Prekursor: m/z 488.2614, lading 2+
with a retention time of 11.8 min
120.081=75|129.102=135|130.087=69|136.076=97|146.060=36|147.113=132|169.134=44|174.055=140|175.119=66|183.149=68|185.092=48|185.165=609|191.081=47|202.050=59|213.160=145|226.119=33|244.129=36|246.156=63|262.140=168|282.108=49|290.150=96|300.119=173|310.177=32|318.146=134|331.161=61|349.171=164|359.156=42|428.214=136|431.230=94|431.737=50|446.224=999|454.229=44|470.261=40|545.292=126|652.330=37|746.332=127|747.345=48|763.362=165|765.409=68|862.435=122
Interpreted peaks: 446.224 is y4; 185.165 is a2; 300.119 is int PSD; 262.140 is y2; 763.362 is y6; 349.171 is y3; 213.160 is b2; 428.214 is y4-H2O; 129.102 is y1-H2O; 318.146 is int VW[Dioxidation]; 147.113 is y1; 746.332 is y6-NH3; 545.292 is y5; 862.435 is y7; 290.150 is int VW[Dioxidation]-CO; 431.230 is b3; 130.087 is y1-NH3; 331.161 is y3-H2O; 282.108 is int PSD-H2O; 185.092 is int PS; 244.129 is y2-H2O
Best candidate: LVW[Dioxidation]VPSDK, probability 0.90
Modified residues: dioxidation on W3; Formula: C45H70N10O14; Mass error: +1.0 ppm; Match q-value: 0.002; Protein's organism: Homo sapiens; Observed mass: 974.508 Da

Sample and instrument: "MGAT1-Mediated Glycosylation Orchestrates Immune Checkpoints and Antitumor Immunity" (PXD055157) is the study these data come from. The material is from Homo sapiens. Conditions of this sample: strain: MDA-MB-468; material: cell lysate; extract: anti-Flag immunopurification, on-bead digest. Proteins were digested with trypsin. Tandem mass spectra were obtained on Q Exactive Plus by means of HCD fragmentation.